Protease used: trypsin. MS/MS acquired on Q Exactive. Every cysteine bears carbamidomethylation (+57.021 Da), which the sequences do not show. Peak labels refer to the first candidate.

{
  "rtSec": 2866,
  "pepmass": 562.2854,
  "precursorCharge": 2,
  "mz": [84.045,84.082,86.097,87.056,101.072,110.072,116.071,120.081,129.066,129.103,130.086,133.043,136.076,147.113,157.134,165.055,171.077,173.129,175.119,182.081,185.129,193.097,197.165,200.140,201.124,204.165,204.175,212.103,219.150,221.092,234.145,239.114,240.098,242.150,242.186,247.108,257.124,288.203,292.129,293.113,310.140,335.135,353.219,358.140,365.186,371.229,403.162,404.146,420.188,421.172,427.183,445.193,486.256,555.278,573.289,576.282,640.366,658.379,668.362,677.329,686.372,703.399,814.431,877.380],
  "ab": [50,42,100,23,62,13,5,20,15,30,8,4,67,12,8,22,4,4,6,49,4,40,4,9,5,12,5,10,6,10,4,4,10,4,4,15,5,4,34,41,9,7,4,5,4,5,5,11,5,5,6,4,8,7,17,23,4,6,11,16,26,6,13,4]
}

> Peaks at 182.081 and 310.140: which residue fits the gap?
That is a gap of 128.059, so it matches glutamine (Q) (residue mass 128.059).

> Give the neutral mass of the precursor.
1122.556 Da, which is the difference m/z − 1.00728 multiplied by 2.

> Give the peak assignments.
182.081 [y1+] | 310.140 [y2+] | 242.186 [b2+] | 371.229 [b3+] | 486.256 [b4+] | 573.289 [b5+] | 686.372 [b6+] | 814.431 [b7+] | 292.129 [y2-H2O+] | 293.113 [y2-NH3+] | 420.188 [y3-H2O+] | 421.172 [y3-NH3+] | 353.219 [b3-H2O+] | 555.278 [b5-H2O+] | 668.362 [b6-H2O+] | 658.379 [a6+] | 445.193 [LEDS internal] | 84.045 [immonium E-H2O] | 84.082 [immonium K-NH3] | 86.097 [immonium L/I] | 101.072 [immonium Q] | 136.076 [immonium Y]

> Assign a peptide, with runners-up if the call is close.
KLEDSIQQY
Confidence in the match: very high